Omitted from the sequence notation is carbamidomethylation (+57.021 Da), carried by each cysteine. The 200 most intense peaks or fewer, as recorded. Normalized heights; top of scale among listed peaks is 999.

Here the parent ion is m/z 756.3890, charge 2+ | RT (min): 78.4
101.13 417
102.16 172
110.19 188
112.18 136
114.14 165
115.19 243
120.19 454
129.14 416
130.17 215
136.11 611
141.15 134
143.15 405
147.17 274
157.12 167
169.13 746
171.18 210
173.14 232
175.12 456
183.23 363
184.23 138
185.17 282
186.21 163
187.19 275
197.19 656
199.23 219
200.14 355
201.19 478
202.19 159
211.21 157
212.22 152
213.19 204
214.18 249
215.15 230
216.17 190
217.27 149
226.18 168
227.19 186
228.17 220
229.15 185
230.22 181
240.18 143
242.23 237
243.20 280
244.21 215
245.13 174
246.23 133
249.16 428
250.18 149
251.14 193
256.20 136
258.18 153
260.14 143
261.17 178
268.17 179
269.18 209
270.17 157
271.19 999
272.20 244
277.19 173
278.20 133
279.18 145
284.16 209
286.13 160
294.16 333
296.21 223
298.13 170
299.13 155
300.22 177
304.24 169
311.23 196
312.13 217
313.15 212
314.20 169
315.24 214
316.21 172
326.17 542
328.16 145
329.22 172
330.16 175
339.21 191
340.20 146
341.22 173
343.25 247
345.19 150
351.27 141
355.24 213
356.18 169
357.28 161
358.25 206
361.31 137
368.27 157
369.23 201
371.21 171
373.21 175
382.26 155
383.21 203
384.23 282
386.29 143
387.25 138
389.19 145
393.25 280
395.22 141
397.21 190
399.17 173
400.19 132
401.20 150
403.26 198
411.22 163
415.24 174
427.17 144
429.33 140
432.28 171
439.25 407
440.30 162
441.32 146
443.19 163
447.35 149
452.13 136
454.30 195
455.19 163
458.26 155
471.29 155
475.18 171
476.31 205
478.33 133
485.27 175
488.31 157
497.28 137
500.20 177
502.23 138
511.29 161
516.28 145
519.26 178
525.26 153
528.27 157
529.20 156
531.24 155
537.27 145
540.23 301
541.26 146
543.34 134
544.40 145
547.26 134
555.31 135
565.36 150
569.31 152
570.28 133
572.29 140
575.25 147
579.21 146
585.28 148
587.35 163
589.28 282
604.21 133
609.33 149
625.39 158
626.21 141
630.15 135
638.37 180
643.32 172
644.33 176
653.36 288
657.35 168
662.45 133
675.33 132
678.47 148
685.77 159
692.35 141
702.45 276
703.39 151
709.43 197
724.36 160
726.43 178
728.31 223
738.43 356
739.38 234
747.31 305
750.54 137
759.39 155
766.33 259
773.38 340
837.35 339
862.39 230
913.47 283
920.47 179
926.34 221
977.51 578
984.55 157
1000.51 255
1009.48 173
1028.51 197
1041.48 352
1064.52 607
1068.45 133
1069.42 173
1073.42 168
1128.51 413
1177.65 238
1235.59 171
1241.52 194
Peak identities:
mz,ion
175.12,y1 +R
393.25,y3 +M(+15.99)A
540.23,y4 +M(+15.99)
653.36,y5 +L
766.33,y6 +L
837.35,y7 +A
984.55,y8 +F
1041.48,y9 +G
1128.51,y10 +S
143.15,b2 +AA
271.19,b3 +Q
384.23,b4 +L
471.29,b5 +S
528.27,b6 +G
675.33,b7 +F
157.12,y1-H2O
228.17,y2-H2O
511.29,b6-NH3
657.35,b7-H2O
243.20,a3
747.31,precursor-H2O^2+
120.19,imm F
541.26,y4 isotope
Rank 1: AAQLSGFALLM(+15.99)M(+15.99)AR
Conf.: confident, 99%
Lower-ranked matches: none in contention
Modifications: oxidation on M11 and oxidation on M12
Calculated mass: 1510.7636 Da
Mass error: -0.1 ppm
Matched intensity: 16%
Cleavages seen: 11 of 13
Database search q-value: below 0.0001

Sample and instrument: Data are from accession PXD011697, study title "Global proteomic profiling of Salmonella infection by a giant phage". The sample originates from Salmonella phage SPN3US. Sample conditions: material: cells; medium: M9CA medium with glucose. Digestion was done with trypsin. The experiment used Orbitrap Fusion Lumos as its mass spectrometer. Fragments were measured at unit resolution, so match them within 0.5 m/z.